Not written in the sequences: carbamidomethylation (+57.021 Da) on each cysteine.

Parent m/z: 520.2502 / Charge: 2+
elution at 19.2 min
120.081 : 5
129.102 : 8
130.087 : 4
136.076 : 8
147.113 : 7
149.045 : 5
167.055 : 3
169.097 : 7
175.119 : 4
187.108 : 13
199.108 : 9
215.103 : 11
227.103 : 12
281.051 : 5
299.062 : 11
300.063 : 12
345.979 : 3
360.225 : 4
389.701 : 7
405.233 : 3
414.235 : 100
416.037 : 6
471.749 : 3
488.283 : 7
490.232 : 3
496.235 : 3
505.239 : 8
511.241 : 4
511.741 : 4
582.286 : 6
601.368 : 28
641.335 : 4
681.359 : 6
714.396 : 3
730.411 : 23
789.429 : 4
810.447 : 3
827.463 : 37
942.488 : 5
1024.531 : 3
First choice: FNHFIM(ox)SK
Confidence: highly likely, 90%
Modifications: oxidation on M6 | Chemical formula: C48H70N12O12S | Calculated mass: 1038.4957 Da | Error: -9.5 ppm | Explained intensity: 11% | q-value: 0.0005
Assignments:
- 120.081: imm. F
- 129.102: y1-H2O
- 130.087: y1-NH3
- 147.113: y1
- 389.701: y6 2+
- 511.241: prec-H2O 2+
- 511.741: prec-NH3 2+
- 641.335: y5
- 714.396: y6-CH4SO

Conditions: Proteins were cut into peptides with trypsin. The peptide ions were fragmented by HCD; the mass spectrometer was LTQ Orbitrap Elite.